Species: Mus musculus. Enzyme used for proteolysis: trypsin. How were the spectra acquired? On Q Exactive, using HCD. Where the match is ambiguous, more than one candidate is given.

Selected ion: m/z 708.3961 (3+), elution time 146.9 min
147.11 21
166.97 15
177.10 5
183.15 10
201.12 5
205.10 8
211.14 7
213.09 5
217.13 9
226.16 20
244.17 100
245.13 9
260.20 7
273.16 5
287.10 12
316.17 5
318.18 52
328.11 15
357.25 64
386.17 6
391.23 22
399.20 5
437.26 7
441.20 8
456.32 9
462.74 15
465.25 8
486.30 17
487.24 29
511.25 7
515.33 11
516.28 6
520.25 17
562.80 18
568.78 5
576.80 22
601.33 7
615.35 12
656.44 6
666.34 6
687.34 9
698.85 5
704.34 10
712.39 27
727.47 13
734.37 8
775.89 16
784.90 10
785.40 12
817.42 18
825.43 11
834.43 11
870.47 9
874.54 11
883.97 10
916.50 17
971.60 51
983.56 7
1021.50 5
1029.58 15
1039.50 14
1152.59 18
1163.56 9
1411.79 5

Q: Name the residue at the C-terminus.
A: It is lysine (K).

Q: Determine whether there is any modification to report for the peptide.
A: Yes, it bears carbamidomethylation on C4.

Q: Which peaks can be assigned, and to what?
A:
147.11	y1 +K
260.20	y2 +L
357.25	y3 +P
456.32	y4 +V
656.44	y6 +TV
727.47	y7 +A
874.54	y8 +F
971.60	y9 +P
486.30	y9(2+)
1411.79	y13
487.24	b4
712.39	b6 +PK
462.74	b8(2+) +PD
1039.50	b9 +D
520.25	b9(2+)
1152.59	b10 +L
576.80	b10(2+)
698.85	b12(2+) +PF
734.37	b13(2+) +A
784.90	b14(2+) +T
834.43	b15(2+) +V
883.97	b16(2+) +V
1021.50	b9-18
511.25	b9-18(2+)
775.89	b14-18(2+)
825.43	b15-18(2+)
183.15	internal LP-28
201.12	internal TV
211.14	internal LP
213.09	internal PD
217.13	internal PF-28
226.16	internal PK
245.13	internal PF
316.17	internal PFA
328.11	internal PDD
441.20	internal PDDL
516.28	internal PFATV
615.35	internal PFATVV
666.34	internal PKPDDL
785.40	b14(2+)+i

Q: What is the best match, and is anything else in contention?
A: GRIC[+57.0215]PKPDDLPFATVVPLK (confidence 99%)

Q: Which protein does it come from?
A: Beta-2-glycoprotein 1 (Apoh, Q01339), residues 20 to 38.

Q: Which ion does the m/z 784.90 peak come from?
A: The peak at m/z 784.90 comes from b14(2+), that is, the first 14 residues (GRICPKPDDLPFAT), charge 2+.

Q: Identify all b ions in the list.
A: b4, b6, b8, b9, b10, b12, b13, b14, b15 and b16.